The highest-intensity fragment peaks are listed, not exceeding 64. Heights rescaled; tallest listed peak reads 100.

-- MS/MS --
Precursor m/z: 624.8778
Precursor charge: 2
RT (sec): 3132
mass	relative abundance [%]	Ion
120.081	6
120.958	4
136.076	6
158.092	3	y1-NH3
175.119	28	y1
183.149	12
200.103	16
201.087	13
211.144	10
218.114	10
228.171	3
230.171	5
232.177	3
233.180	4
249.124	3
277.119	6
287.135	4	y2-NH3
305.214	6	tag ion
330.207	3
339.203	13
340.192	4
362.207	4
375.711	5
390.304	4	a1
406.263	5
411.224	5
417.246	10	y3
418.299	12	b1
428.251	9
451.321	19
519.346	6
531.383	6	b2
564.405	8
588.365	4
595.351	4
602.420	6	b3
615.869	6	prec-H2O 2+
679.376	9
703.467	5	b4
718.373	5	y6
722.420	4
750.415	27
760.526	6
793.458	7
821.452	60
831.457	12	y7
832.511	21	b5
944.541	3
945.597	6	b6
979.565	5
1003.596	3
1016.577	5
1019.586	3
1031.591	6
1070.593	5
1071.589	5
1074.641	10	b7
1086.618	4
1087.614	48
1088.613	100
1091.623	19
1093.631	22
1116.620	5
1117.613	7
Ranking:
1. [TMTpro]-LLATEIER: confident
Elemental formula: C49[13C]7H98N12[15N]2O17; Calculated mass: 1247.7410 Da; Precursor mass error: +0.0 ppm; Bonds covered: 7 of 7; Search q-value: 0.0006; Neutral mass: 1247.741 Da

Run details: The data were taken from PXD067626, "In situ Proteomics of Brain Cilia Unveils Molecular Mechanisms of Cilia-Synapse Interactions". Sample origin: Mus musculus. Protease: trypsin. Spectra were acquired by HCD fragmentation.